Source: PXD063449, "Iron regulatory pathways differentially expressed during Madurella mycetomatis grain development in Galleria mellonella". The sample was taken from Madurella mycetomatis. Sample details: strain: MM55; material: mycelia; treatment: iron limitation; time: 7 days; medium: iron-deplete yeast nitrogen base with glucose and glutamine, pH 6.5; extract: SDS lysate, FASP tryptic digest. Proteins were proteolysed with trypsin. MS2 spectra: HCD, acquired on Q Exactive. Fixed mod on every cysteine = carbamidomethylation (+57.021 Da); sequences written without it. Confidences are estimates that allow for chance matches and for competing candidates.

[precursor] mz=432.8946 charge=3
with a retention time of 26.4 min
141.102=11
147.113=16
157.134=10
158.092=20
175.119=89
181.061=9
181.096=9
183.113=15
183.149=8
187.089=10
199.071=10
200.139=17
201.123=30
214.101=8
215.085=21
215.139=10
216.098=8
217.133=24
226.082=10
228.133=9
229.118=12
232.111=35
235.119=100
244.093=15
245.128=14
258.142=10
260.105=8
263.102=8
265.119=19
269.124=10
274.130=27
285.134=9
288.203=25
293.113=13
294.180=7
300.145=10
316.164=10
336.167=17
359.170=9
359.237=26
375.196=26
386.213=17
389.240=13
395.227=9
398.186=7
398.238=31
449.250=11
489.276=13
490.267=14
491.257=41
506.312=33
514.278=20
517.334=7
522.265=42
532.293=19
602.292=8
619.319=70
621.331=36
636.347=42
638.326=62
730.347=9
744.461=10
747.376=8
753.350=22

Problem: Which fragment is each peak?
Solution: y1 +R (175.12), y3 +AE (375.20), y4 +F (522.27), y5 +P (619.32), y6 +Q (747.38), b2 +HP (235.12), b3 +T (336.17), b4 +L (449.25), y1-NH3 (158.09), y5-NH3 (602.29), y6-NH3 (730.35), b5-H2O (532.29), PFA internal (316.16)

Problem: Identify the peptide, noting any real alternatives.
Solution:
1) HPTLTQPFAER, probability 99%

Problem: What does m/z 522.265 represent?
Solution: Ion: y4. m/z: 522.265. Corresponds to the last 4 residues (FAER), charge 1+.

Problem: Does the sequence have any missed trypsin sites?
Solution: No missed sites.